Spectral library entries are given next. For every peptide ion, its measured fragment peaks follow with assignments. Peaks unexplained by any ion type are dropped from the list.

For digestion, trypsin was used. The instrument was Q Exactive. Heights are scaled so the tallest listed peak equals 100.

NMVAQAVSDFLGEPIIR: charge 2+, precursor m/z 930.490
175.12 | 15 <y1>
218.10 | 21 <a2>
246.09 | 40 <b2>
300.16 | 5 <int(LGE)>
345.16 | 42 <b3>
416.20 | 6 <b4>
498.34 | 48 <y4>
615.29 | 6 <b6>
684.40 | 22 <y6>
758.42 | 7 <y14 2+>
797.49 | 11 <y7>
944.56 | 47 <y8>
1059.58 | 30 <y9>
1146.62 | 100 <y10>
1245.68 | 81 <y11>
1316.73 | 62 <y12>
1444.77 | 27 <y13>
1515.82 | 84 <y14>
Est. probability: 99%

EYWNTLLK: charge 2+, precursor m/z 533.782
102.05 | 9 <a1>
129.10 | 21 <y1-H2O>
130.09 | 21 <y1-NH3>
136.08 | 60 <Y immonium>
147.11 | 30 <y1>
159.09 | 100 <W immonium>
187.14 | 4 <int(TL-CO)>
197.13 | 2 <int(TL-H2O)>
198.09 | 5 <int(NT-H2O)>
215.14 | 11 <int(TL)>
216.10 | 12 <int(NT)>
242.19 | 4 <y2-H2O>
260.20 | 20 <y2>
265.12 | 42 <a2>
301.13 | 9 <int(WN)>
311.17 | 7 <int(NTL-H2O)>
329.18 | 9 <int(NTL)>
373.28 | 7 <y3>
384.16 | 9 <int(WNT-H2O)>
402.18 | 10 <int(WNT)>
442.27 | 3 <int(NTLL)>
474.33 | 12 <y4>
570.36 | 3 <y5-H2O>
571.34 | 8 <y5-NH3>
588.37 | 25 <y5>
756.43 | 2 <y6-H2O>
774.45 | 30 <y6>
Est. probability: 99%

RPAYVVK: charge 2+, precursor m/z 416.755
112.09 | 4 <R-NH3 immonium>
129.10 | 43 <y1-H2O>
130.09 | 57 <y1-NH3>
136.08 | 13 <Y immonium>
147.11 | 52 <y1>
169.10 | 4 <int(PA)>
228.17 | 2 <y2-H2O>
237.13 | 2 <b2-NH3>
246.18 | 10 <y2>
254.16 | 2 <b2>
325.20 | 16 <b3>
332.16 | 7 <int(PAY)>
431.23 | 2 <int(PAYV)>
460.26 | 22 <a4>
471.24 | 5 <b4-NH3>
488.26 | 97 <b4>
559.33 | 93 <a5>
570.30 | 5 <b5-NH3>
587.33 | 100 <b5>
658.40 | 65 <a6>
676.40 | 1 <y6>
686.40 | 27 <b6>
832.50 | 15 <precursor>
Est. probability: 99%

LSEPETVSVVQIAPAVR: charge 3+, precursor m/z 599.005
101.07 | 35 <Q immonium>
102.06 | 33 <E immonium>
175.12 | 51 <y1>
183.11 | 36 <b2-H2O>
201.12 | 28 <b2>
221.64 | 8 <y4 2+>
268.17 | 12 <int(PAV)>
274.18 | 8 <y2>
310.14 | 51 <int(PET-H2O)>
328.15 | 20 <int(PET)>
425.25 | 26 <y4-NH3>
442.28 | 100 <y4>
496.30 | 7 <y5-NH3>
513.32 | 98 <y5>
613.32 | 10 <int(PETVSV)>
626.40 | 90 <y6>
737.43 | 24 <y7-NH3>
754.46 | 90 <y7>
853.52 | 37 <y8>
Est. probability: 99%

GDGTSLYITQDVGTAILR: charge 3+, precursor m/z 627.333
101.07 | 8 <Q immonium>
136.08 | 34 <Y immonium>
159.08 | 11 <int(GT)>
173.06 | 7 <b2>
173.13 | 38 <int(SL-CO)>
175.12 | 20 <y1>
201.12 | 9 <int(SL)>
230.11 | 9 <int(TQ)>
249.16 | 12 <int(LY-CO)>
271.18 | 7 <y2-NH3>
277.15 | 4 <int(LY)>
288.20 | 5 <y2>
345.14 | 9 <int(TQD)>
401.29 | 11 <y3>
472.32 | 10 <y4>
573.37 | 7 <y5>
612.38 | 10 <y6-H2O>
630.40 | 100 <y6>
729.46 | 9 <y7>
1073.59 | 10 <y10>
Est. probability: 99%